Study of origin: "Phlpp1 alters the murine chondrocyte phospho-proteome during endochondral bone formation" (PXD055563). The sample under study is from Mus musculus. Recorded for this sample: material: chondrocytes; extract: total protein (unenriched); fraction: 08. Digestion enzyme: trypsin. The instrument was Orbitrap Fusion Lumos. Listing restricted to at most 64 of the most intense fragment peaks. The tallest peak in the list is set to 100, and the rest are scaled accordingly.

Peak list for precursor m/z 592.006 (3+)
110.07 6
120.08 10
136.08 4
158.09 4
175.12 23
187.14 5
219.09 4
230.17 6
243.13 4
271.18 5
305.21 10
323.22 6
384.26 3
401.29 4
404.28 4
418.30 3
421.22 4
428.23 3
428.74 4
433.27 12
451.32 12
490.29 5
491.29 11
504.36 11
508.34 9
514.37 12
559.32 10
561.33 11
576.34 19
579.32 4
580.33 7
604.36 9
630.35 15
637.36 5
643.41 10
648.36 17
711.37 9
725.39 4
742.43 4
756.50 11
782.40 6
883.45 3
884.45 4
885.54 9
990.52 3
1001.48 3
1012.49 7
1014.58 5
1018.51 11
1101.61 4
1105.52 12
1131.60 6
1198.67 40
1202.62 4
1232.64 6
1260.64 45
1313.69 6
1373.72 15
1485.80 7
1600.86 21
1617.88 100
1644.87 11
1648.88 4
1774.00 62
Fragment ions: y1-NH3 = 158.09 | y1 = 175.12 | y2-NH3 = 271.18 | whole tag = 305.21 | y3-NH3 = 384.26 | y3 = 401.29 | y4 = 514.37 | b2-NH3 = 559.32 | b2 = 576.34 | y5 = 643.41 | y6 = 756.50 | y7 = 885.54 | a6 = 990.52 | b6-NH3 = 1001.48 | y8 = 1014.58 | b6 = 1018.51 | y9 = 1101.61 | b7 = 1131.60 | y10 = 1198.67 | a8 = 1232.64 | b8 = 1260.64 | y11 = 1313.69 | b9 = 1373.72 | prec = 1774.00
ID: [TMTpro]-RDPSEEIEILLR 0.99
PTMs: a TMTpro tag on the N-terminus
Calculated monoisotopic mass: 1772.9957 Da
Bond coverage: 10 of 11
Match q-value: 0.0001
Order not fixed by the main ion series: none